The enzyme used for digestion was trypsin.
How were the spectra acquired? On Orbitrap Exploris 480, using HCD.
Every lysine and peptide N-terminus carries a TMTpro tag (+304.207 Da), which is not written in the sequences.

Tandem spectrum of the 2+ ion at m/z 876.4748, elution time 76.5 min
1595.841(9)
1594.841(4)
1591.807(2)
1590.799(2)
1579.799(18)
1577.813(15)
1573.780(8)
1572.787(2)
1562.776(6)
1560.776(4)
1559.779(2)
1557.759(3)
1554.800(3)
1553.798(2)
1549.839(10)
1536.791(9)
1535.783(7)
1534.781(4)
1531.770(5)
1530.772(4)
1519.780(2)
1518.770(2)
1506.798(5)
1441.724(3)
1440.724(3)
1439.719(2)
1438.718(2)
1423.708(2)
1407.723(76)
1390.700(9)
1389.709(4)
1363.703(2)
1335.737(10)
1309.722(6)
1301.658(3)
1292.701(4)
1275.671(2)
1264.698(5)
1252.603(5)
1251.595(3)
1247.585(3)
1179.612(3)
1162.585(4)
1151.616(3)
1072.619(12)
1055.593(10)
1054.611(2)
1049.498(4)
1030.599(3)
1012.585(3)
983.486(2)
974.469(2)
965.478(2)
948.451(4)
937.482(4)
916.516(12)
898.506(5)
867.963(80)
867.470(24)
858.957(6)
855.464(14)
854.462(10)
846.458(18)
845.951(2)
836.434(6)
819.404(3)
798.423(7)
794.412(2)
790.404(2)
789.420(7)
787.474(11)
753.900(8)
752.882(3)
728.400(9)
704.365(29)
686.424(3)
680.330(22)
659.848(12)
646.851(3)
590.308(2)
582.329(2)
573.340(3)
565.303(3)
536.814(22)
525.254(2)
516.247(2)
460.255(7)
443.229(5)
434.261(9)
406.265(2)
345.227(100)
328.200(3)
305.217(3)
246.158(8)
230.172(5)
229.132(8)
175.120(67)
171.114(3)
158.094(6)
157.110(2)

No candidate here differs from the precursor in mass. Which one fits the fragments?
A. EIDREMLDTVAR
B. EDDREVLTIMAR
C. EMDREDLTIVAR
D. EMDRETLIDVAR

D
Looking at matched b and y ions, we get 11 for A, 8 for B, 19 for C and 25 for D.

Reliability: 0.99
Interpreted peaks: y1-H2O 157.110; y1-NH3 158.094; int. VA 171.114; y1 175.120; y2-NH3 229.132; y2 246.158; intact tag 305.217; y3-NH3 328.200; y3 345.227; a1 406.265; b1 434.261; y4-NH3 443.229; y4 460.255; b6-NH3(2+) 525.254; y9(2+) 536.814; b2 565.303; y5 573.340; b7(2+) 590.308; b8(2+) 646.851; y11(2+) 659.848; b3 680.330; y6 686.424; b9(2+) 704.365; b10(2+) 753.900; y7 787.474; b11(2+) 789.420; b4-NH3 819.404; b4 836.434; precursor-H2O(2+) 867.470; precursor-NH3(2+) 867.963; y8-H2O 898.506; y8 916.516; a5 937.482; b5-NH3 948.451; b5 965.478; b6-NH3 1049.498; y9-H2O 1054.611; y9-NH3 1055.593; y9 1072.619; a7 1151.616; b7-NH3 1162.585; b7 1179.612; a8 1264.698; b8-NH3 1275.671; b8 1292.701; y11-NH3 1301.658; b9-H2O 1389.709; b9-NH3 1390.700; b9 1407.723; b10 1506.798